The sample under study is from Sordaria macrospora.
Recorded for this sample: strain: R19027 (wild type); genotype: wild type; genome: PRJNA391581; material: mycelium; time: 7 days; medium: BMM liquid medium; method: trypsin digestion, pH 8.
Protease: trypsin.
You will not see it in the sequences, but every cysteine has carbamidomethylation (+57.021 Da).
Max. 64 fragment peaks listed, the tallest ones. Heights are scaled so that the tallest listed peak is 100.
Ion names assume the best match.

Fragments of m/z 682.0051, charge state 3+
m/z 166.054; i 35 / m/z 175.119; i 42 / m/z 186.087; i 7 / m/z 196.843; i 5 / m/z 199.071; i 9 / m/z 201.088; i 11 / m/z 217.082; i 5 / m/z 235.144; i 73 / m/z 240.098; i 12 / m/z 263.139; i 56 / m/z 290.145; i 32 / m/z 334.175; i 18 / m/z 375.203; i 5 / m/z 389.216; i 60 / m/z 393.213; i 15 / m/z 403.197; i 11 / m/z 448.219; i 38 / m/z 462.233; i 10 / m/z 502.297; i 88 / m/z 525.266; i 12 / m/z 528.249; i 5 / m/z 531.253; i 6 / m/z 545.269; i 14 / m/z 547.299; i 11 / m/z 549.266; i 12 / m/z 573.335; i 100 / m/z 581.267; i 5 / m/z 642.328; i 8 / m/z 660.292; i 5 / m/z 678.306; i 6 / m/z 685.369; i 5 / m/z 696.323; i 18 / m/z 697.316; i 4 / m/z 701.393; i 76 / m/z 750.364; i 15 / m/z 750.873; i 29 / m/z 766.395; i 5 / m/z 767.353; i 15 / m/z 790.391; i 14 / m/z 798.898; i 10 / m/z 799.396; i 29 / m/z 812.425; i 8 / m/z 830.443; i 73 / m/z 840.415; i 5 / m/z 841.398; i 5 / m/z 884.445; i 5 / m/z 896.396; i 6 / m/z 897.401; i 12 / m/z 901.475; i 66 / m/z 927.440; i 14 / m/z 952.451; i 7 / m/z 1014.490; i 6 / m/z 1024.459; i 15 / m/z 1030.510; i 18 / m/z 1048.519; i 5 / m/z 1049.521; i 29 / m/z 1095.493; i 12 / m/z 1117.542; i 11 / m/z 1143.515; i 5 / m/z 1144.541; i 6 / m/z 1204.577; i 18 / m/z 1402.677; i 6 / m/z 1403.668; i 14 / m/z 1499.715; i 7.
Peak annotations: 175.119 y1 +R, 290.145 y2 +D, 389.216 y3 +V, 502.297 y4 +I, 573.335 y5 +A, 701.393 y6 +Q, 830.443 y7 +E, 901.475 y8 +A, 1030.510 y9 +E, 1117.542 y10 +S, 1204.577 y11 +S, 1402.677 y13 +PT, 1499.715 y14 +P, 750.364 y14++, 798.898 y15++ +P, 263.139 b2 +YV, 334.175 b3 +A, 448.219 b4 +N, 545.269 b5 +P, 642.328 b6 +P, 840.415 b8 +PT, 927.440 b9 +S, 1014.490 b10 +S, 1143.515 b11 +E, 812.425 y7-H2O, 884.445 y8-NH3, 790.391 y15-NH3++, 528.249 b5-NH3, 235.144 a2, 186.087 internal AN, 199.071 internal SE-H2O, 201.088 internal EA, 217.082 internal SE, 393.213 internal PPPT
Likeliest peptide: YVANPPPTSSEAEQAIVDR
Est. probability: 99%
Could also be: -
Formula: C88H138N24O32
Theoretical neutral mass: 2042.9909 Da
Error: +1.3 ppm
Backbone bonds with an ion: 16 of 18
Protein: Carboxymuconolactone decarboxylase-like domain-containing protein (SMACR_06509, A0A8S8ZHJ2)
Residues: 159-177
Species: Sordaria macrospora
Precursor neutral mass: 2042.993 Da
Peptide ends: one end was not made by the enzyme